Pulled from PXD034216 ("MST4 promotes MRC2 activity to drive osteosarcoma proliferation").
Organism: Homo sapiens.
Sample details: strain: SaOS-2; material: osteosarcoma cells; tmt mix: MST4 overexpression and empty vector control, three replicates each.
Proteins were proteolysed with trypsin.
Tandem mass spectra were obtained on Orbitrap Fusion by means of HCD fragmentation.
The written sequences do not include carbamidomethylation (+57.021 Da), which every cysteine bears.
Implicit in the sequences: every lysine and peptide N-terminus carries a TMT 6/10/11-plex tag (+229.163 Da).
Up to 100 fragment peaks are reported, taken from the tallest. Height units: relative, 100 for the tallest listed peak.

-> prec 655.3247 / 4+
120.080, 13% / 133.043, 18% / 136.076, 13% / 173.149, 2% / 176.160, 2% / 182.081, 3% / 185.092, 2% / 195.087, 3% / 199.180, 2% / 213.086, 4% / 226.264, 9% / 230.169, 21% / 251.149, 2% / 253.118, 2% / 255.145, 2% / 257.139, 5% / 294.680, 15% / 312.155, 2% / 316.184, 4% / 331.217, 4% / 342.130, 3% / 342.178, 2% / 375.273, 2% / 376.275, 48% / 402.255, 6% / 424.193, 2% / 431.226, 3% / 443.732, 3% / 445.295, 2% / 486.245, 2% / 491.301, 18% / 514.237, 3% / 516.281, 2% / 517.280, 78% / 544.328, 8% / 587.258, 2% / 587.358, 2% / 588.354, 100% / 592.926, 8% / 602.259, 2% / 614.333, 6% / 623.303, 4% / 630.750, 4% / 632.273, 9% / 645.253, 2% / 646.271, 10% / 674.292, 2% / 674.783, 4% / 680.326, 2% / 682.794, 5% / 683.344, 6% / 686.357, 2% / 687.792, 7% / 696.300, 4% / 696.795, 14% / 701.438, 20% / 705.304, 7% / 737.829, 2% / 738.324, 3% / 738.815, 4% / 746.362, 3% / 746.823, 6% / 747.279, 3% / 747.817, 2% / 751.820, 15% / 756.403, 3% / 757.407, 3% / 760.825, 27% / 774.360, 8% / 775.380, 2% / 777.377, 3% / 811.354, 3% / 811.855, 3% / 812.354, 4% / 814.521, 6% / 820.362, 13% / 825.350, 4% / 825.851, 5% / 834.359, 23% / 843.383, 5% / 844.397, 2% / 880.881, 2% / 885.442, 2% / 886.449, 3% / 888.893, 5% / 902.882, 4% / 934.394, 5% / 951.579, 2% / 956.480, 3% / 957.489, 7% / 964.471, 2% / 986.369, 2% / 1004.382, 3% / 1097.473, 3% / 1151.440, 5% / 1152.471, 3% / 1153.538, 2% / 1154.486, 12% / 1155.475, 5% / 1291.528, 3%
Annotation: 376.275: y1 +K; 491.301: y2 +D; 588.354: y3 +P; 294.680: y3^2+; 701.438: y4 +L; 814.521: y5 +L; 951.579: y6 +H; 331.217: b1 +T; 402.255: b2 +A; 517.280: b3 +D; 614.333: b4 +P; 774.360: b5 +C; 934.394: b6 +C; 1154.486: b8 +YG; 1291.528: b9 +H; 646.271: b9^2+; 696.795: b10^2+ +T; 760.825: b11^2+ +Q; 834.359: b12^2+ +F; 902.882: b13^2+ +H; 602.259: b13^3+; 687.792: b10-H2O^2+; 751.820: b11-H2O^2+; 825.350: b12-H2O^2+; 825.851: b12-NH3^2+; 185.092: DP-CO internal; 195.087: GH internal; 213.086: DP internal; 251.149: HL internal; 424.193: GHTQ internal; 514.237: HTQF internal; 120.080: immonium F; 133.043: immonium C(cam); 136.076: immonium Y; 230.169: tag ion
Peptide candidates:
- TADPCCYGHTQFHLLPDK (99%)
Modifications: only the fixed ones; Chemical formula: C110[13C]8H178N28[15N]2O33S2; Monoisotopic mass: 2617.2823 Da; Precursor mass error: -4.8 ppm; Intensity explained: 69%; Bonds covered: 16 of 17; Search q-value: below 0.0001; Species: Homo sapiens; Order taken from the database: Y7-G8